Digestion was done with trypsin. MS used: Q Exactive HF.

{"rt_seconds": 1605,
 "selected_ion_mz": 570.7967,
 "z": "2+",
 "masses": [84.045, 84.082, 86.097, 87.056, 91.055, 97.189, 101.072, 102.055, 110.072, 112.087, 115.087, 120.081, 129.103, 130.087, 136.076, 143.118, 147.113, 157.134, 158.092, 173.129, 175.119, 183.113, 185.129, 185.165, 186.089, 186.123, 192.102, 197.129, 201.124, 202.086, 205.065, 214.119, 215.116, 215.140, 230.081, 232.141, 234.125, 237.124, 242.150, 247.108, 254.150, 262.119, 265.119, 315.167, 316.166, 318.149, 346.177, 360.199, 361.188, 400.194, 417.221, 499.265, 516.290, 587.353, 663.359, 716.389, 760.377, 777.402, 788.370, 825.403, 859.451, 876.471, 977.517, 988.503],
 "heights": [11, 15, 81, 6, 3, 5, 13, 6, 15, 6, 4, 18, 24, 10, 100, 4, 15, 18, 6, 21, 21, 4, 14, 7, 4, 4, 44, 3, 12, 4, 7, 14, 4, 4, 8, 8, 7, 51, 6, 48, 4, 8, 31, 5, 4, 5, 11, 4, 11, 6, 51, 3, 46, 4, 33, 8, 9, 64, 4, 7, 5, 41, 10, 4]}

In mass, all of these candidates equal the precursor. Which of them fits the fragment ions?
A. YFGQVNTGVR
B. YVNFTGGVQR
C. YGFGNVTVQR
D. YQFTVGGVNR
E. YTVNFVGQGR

YTVNFVGQGR (E). Matched b and y ion counts: 2 for A, 3 for B, 2 for C, 2 for D and 10 for E.

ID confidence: 99%
Peak identities: 175.119 [y1]; 232.141 [y2]; 360.199 [y3]; 417.221 [y4]; 516.290 [y5]; 663.359 [y6]; 777.402 [y7]; 876.471 [y8]; 977.517 [y9]; 265.119 [b2]; 158.092 [y1-17]; 215.116 [y2-17]; 400.194 [y4-17]; 499.265 [y5-17]; 760.377 [y7-17]; 859.451 [y8-17]; 247.108 [b2-18]; 346.177 [b3-18]; 237.124 [a2]; 173.129 [internal TV-28]; 183.113 [internal TV-18]; 186.089 [internal GQ]; 186.123 [internal VN-28]; 201.124 [internal TV]; 214.119 [internal VN]; 234.125 [internal NF-28]; 262.119 [internal NF]; 315.167 [internal TVN]; 361.188 [internal VNF]; 84.045 [Imm-Q-17]; 87.056 [Imm-N]; 101.072 [Imm-Q]; 112.087 [Imm-R-17]; 120.081 [Imm-F]; 136.076 [Imm-Y]